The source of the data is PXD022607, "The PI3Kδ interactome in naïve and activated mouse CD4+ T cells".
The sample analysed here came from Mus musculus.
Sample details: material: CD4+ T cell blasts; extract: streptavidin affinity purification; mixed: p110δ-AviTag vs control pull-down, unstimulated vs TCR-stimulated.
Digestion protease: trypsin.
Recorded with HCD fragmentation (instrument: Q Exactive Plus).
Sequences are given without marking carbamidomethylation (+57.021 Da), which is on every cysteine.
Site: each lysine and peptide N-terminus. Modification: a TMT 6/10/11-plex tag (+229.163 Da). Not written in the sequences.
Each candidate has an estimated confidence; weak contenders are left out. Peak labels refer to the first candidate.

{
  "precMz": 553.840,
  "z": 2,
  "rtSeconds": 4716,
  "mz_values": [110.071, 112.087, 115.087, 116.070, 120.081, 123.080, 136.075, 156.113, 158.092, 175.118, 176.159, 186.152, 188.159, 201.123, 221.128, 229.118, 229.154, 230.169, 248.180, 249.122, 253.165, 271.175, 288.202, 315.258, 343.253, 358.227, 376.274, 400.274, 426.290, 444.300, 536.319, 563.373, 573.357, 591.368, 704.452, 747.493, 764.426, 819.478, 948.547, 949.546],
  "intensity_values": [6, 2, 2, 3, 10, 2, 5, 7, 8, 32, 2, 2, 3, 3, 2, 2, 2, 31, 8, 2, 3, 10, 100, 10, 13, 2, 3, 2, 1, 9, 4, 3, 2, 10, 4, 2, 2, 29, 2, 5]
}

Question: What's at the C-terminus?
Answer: R, arginine.

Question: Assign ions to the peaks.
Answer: y2 (288.202), y1 (175.118), intact tag (230.169), b5 (819.478), b1 (343.253), y2-NH3 (271.175), b3 (591.368), imm(F) (120.081), a1 (315.258), b2 (444.300), y1-NH3 (158.092), b4 (704.452), a3 (563.373), int LD-CO (201.123), b3-H2O (573.357), imm(R-NH3) (112.087), int TF-CO (221.128), int TF (249.122), y6 (764.426), int LD (229.118), b2-H2O (426.290)

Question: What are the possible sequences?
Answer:
1. LTFLDLR, probability 0.99